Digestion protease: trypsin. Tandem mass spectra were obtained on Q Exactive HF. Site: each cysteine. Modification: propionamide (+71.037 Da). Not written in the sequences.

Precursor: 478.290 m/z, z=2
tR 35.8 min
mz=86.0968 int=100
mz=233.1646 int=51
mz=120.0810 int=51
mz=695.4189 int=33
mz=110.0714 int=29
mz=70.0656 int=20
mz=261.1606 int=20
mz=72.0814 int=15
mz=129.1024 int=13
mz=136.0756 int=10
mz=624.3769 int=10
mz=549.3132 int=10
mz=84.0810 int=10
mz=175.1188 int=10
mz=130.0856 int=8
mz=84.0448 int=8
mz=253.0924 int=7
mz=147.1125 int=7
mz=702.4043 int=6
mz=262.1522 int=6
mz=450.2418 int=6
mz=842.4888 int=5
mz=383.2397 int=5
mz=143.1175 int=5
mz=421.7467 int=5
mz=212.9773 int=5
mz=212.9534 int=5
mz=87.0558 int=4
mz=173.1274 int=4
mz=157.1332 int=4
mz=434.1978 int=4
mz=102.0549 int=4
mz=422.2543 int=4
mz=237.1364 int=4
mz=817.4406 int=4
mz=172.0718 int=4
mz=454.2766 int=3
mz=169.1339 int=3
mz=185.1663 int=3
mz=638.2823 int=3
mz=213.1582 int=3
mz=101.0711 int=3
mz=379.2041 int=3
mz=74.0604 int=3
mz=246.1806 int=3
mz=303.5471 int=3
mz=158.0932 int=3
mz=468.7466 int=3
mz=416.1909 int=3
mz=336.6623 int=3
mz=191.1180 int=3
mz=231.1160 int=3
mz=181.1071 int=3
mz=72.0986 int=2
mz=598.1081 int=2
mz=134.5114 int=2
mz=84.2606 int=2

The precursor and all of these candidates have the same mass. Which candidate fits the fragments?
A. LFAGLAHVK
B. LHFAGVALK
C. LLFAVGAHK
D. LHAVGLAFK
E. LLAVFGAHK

LFAGLAHVK, listed as A. b and y ions that find a matching peak: 9 for A, 3 for B, 3 for C, 3 for D and 3 for E.

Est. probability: 0.99
Peaks accounted for: 72.0814 imm(V) | 84.0810 imm(K-NH3) | 86.0968 imm(L/I) | 110.0714 imm(H) | 120.0810 imm(F) | 129.1024 y1-H2O+ | 130.0856 y1-NH3+ | 147.1125 y1+ | 233.1646 a2+ | 237.1364 internal-HV | 246.1806 y2+ | 261.1606 b2+ | 383.2397 y3+ | 421.7467 y8++ | 454.2766 y4+ | 624.3769 y6+ | 695.4189 y7+ | 842.4888 y8+